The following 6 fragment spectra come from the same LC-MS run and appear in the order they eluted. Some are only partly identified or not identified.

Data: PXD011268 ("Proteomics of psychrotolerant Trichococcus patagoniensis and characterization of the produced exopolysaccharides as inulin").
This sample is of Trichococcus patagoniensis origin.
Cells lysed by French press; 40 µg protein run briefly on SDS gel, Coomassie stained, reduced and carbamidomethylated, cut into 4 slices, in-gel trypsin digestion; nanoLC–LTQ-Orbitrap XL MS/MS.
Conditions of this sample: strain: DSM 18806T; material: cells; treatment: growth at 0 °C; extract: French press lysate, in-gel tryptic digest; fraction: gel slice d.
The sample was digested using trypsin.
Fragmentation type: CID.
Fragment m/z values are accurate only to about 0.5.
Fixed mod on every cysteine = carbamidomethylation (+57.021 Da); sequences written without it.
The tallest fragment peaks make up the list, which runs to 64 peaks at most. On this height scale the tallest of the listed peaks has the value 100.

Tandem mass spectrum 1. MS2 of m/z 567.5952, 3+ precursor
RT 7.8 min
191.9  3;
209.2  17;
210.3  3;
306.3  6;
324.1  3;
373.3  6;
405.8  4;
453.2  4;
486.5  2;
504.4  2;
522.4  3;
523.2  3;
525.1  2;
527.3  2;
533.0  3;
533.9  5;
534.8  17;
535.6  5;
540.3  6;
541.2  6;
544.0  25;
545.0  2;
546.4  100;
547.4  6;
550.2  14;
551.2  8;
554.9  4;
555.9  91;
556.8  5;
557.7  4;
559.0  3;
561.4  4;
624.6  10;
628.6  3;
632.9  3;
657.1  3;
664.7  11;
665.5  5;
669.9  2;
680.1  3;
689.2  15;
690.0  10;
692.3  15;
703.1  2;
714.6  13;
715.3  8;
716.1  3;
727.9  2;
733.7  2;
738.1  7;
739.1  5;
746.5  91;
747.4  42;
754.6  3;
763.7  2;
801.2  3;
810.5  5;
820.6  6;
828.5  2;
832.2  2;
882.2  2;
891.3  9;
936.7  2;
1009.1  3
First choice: AHDEN(+0.98)NQAKM(+15.99)GDVVR 50%; alternatively AHDENN(+0.98)QAKM(+15.99)GDVVR 25%; alternatively AHDENNQ(+0.98)AKM(+15.99)GDVVR 25%
Same sequence; the site is what is uncertain.
Protein: Small ribosomal subunit protein uS17 (rpsQ, A0A2T5IP95)
Measured neutral mass: 1699.764 Da
Ion assignments (first sequence): 209.2 -> b2 | 324.1 -> b3 | 373.3 -> y3 | 405.8 -> b7^2+ | 453.2 -> b4 | 544.0 -> y14^3+ | 550.2 -> b5-H2O | 624.6 -> y11^2+ | 664.7 -> b12^2+ | 689.2 -> y12^2+ | 692.3 -> y6 | 714.6 -> b13^2+ | 746.5 -> y13^2+ | 810.5 -> b7 | 891.3 -> y8

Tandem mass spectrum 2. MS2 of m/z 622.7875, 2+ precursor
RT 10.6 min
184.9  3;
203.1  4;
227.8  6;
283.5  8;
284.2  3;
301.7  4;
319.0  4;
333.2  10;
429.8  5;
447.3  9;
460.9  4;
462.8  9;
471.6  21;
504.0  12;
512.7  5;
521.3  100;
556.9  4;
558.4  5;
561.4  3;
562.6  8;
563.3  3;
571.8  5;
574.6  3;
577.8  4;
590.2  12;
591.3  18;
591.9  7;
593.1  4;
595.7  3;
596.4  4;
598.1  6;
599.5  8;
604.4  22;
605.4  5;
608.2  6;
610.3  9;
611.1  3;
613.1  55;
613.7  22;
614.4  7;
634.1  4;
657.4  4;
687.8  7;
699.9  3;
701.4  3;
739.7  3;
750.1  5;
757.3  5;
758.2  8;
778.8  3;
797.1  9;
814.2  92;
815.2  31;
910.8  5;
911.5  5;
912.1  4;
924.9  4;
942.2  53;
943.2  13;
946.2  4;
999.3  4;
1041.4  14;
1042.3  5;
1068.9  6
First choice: TTVQGM(+15.99)YNSAR selected as M+1 90%
Modifications: oxidation on M6
Molecular formula: C50H82N16O19S
Protein: UPF0251 protein C8U37_10850 (C8U37_10850, A0A2T5IL03)
Measured neutral mass: 1243.560 Da (M+1 peak)
Ion assignments: 184.9 -> b2-H2O | 203.1 -> b2 | 284.2 -> b3-H2O | 333.2 -> y3 | 447.3 -> y4 | 462.8 -> y8-H2O^2+ | 471.6 -> y8^2+ | 521.3 -> y9^2+ | 610.3 -> y5 | 611.1 -> y5 isotope | 613.1 -> precursor-H2O^2+ | 634.1 -> b6 | 757.3 -> y6 | 797.1 -> b7 or y7-NH3 | 814.2 -> y7 | 815.2 -> y7 isotope | 911.5 -> b8 | 942.2 -> y8 | 943.2 -> y8 isotope | 1041.4 -> y9 | 1042.3 -> y9 isotope

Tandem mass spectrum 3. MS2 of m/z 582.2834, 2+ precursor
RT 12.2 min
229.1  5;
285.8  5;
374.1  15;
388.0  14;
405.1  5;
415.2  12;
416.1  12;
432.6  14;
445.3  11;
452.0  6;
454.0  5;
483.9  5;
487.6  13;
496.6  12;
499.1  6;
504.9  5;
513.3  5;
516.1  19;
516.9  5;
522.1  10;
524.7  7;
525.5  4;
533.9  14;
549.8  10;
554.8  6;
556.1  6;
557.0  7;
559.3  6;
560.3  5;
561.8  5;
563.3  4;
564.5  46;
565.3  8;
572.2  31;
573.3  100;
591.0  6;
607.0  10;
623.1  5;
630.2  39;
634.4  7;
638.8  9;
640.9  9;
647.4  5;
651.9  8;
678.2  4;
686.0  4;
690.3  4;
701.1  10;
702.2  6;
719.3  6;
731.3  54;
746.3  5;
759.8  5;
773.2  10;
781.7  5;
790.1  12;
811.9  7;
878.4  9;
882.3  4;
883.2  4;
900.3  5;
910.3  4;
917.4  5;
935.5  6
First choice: NGGGFTGQAGAAR 99%
Modifications: none
Molecular formula: C47H74N18O17
Protein: Small ribosomal subunit protein uS9 (rpsI, A0A2T5IHG6)
Measured neutral mass: 1162.552 Da
Ion assignments: 374.1 -> y4 | 405.1 -> a5 | 415.2 -> b5-H2O | 416.1 -> b5-NH3 | 445.3 -> y5 | 496.6 -> y11^2+ | 516.1 -> b6-H2O | 556.1 -> y6-NH3 | 630.2 -> y7 | 701.1 -> b8-H2O | 719.3 -> b8 | 731.3 -> y8 | 773.2 -> b9-NH3 | 790.1 -> b9 | 878.4 -> y9 | 900.3 -> b11-H2O | 917.4 -> y10-H2O | 935.5 -> y10

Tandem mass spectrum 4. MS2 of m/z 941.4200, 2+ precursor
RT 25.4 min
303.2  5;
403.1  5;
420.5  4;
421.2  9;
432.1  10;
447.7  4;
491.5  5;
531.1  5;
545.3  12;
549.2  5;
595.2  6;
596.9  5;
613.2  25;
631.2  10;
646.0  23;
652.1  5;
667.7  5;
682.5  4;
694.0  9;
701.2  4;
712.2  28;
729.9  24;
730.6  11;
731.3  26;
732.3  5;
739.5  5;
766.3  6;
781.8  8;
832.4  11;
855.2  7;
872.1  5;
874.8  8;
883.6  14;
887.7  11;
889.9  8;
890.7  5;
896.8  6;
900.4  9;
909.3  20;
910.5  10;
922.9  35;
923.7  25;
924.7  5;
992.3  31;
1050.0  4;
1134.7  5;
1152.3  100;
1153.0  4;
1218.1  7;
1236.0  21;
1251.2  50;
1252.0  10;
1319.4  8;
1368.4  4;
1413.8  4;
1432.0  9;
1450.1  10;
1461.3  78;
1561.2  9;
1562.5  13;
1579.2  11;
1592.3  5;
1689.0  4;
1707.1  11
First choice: N(+0.98)GM(+15.99)TPIVCCGETLEQR 98%
Modifications: deamidation on N1 and oxidation on M3
Molecular formula: C74H124N22O29S3
Protein: Triosephosphate isomerase (tpiA, A0A2T5IN60)
Measured neutral mass: 1880.825 Da
Ion assignments: 303.2 -> y2 | 403.1 -> b4-H2O | 421.2 -> b4 | 432.1 -> y3 | 545.3 -> y4 | 613.2 -> b6-H2O | 631.2 -> b6 | 646.0 -> y5 | 682.5 -> y11^2+ | 712.2 -> b7-H2O | 731.3 -> y12^2+ | 781.8 -> y13^2+ | 832.4 -> y7 | 855.2 -> y14^2+ | 872.1 -> b8-H2O | 874.8 -> y15-H2O^2+ | 992.3 -> y8 | 1152.3 -> y9 | 1218.1 -> b11-H2O | 1251.2 -> y10 | 1252.0 -> y10 isotope | 1319.4 -> b12-H2O | 1461.3 -> y12 | 1562.5 -> y13

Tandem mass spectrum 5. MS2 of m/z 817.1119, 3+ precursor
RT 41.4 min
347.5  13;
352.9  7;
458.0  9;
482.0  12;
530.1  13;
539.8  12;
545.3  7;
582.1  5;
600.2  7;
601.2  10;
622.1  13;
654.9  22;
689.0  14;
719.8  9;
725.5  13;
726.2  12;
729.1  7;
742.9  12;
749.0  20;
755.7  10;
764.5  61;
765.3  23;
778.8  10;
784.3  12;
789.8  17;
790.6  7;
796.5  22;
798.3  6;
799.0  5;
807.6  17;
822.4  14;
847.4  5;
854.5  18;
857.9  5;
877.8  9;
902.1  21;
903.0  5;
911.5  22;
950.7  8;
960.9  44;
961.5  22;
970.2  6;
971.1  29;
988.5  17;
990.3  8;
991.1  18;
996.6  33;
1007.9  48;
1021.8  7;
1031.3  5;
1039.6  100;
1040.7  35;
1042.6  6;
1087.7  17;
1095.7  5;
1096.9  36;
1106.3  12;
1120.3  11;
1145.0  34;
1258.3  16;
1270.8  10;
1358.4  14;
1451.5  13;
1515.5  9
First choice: SAVISAVQ(+0.98)TTIEKSIAM(+15.99)SKPKEN 60%; alternatively SAVISAVQTTIEKSIAM(+15.99)SKPKEN selected as M+1 10%; alternatively SAVISAVQTTIEKSIAM(+15.99)SKPKEN(+0.98) 5%
Measured neutral mass: 2448.314 Da
Ion assignments (first sequence): 601.2 -> b12^2+ | 764.5 -> y21^3+ | 765.3 -> b15^2+ | 796.5 -> y14^2+ | 847.4 -> y15^2+ | 911.5 -> y16^2+ | 960.9 -> y17^2+ | 996.6 -> y18^2+ | 1021.8 -> b20-H2O^2+ | 1039.6 -> y19^2+ | 1087.7 -> y20-H2O^2+ | 1096.9 -> y20^2+ | 1120.3 -> y10

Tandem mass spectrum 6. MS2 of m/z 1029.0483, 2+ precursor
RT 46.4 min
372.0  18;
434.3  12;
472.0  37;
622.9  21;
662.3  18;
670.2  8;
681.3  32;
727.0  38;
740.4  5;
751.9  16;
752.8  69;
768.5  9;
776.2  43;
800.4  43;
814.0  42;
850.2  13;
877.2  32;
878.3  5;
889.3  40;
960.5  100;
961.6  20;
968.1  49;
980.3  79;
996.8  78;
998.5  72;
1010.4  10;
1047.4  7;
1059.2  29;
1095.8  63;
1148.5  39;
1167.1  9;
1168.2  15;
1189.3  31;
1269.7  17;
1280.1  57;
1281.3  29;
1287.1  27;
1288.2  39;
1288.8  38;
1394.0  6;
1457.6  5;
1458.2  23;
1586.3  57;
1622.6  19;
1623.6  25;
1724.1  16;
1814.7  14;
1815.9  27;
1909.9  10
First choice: IQ(+0.98)EVEGIEVVAINDLTDAK 75%; alternatively IQEVEGIEVVAINDLTDAK selected as M+1 5%
Either deamidation, or the instrument picked a heavier isotope.
Measured neutral mass: 2056.082 Da
Ion assignments (first sequence): 372.0 -> b3 | 434.3 -> y4 | 662.3 -> y6 | 776.2 -> y7 | 889.3 -> y8 | 960.5 -> y9 | 961.6 -> y9 isotope | 980.3 -> b9-H2O | 998.5 -> b9 | 1059.2 -> y10 | 1269.7 -> y12-H2O | 1457.6 -> y14 | 1623.6 -> b15 | 1814.7 -> y17